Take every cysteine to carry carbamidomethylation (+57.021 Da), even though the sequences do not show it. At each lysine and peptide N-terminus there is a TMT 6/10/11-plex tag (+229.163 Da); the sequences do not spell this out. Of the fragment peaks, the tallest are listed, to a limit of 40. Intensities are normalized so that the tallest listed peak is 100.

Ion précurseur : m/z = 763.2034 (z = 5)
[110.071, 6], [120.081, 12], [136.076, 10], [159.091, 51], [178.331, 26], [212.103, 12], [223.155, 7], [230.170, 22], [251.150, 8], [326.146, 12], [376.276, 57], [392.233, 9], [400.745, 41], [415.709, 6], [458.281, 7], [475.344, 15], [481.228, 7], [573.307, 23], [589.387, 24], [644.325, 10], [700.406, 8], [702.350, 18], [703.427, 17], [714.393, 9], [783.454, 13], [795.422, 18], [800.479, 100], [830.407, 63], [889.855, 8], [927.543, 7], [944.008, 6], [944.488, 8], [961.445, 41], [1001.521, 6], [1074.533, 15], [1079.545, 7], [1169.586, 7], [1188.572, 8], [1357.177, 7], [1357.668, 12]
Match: EVDEQMLNVQNKNSSYFVEWIPNNVK - 99%
Mods: only the fixed ones
Molecular formula: C162[13C]12H270N39[15N]3O51S
Calculated monoisotopic mass: 3810.9859 Da
Mass error: -1.4 ppm
Intensity explained: 82%
Bond coverage: 15 of 25
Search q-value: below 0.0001
Observed mass: 3810.981 Da
Order taken from the database: E1-V2, V9-K12, N13-Y16, F17-E19, W20-I21
Fragment assignments: y1 376.28, y2 475.34, y3 589.39, y4 703.43, y5 800.48, y5++ 400.75, b2 458.28, b3 573.31, b4 702.35, b5 830.41, b6 961.45, b7 1074.53, b8 1188.57, b12++ 944.01, b16++ 1169.59, b19++ 1357.18, y5-NH3 783.45, y5-NH3++ 392.23, b15-NH3++ 1079.55, internal PN 212.10, internal PNN 326.15, imm F 120.08, imm Y 136.08, imm W 159.09, whole tag 230.17, b19++ isotope 1357.67

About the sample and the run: Sample: Homo sapiens. Conditions of this sample: material: cultured cells. Peptides were produced with trypsin as the protease. MS/MS on Orbitrap Fusion Lumos, fragmentation by HCD.